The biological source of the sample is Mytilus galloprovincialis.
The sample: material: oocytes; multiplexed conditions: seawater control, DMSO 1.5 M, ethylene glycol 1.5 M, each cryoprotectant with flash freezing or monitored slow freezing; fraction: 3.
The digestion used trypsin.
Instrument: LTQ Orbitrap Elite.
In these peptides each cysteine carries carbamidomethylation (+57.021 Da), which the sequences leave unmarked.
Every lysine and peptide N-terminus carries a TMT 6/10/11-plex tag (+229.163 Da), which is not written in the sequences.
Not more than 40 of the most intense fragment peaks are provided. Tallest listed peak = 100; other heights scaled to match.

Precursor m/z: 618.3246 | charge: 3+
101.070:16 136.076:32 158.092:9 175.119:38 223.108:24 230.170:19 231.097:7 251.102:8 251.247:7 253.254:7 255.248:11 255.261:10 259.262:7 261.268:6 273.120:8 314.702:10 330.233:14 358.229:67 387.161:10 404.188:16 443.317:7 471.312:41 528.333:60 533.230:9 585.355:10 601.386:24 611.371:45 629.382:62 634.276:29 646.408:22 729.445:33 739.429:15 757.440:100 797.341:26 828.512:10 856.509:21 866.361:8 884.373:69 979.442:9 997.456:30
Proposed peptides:
* QLGTQVLSYTENDR (confidence 0.99)
Molecular formula: C76[13C]4H130N21[15N]O28
Intensity explained: 90%
Bond coverage: 12 of 13
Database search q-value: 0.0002
Species: Mytilus galloprovincialis
Fragment ions:
immonium Q: 101.07
immonium Y: 136.08
y1-NH3: 158.09
y1: 175.12
int SY-CO: 223.11
tag ion: 230.17
int TE: 231.10
int SY: 251.10
y2-NH3: 273.12
a1: 330.23
b1: 358.23
y3-NH3: 387.16
y3: 404.19
a2: 443.32
b2: 471.31
b3: 528.33
y4: 533.23
a4: 601.39
b4-H2O: 611.37
b4: 629.38
y5: 634.28
a5: 729.45
b5-H2O: 739.43
b5: 757.44
y6: 797.34
a6: 828.51
b6: 856.51
y7-H2O: 866.36
y7: 884.37
y8-H2O: 979.44
y8: 997.46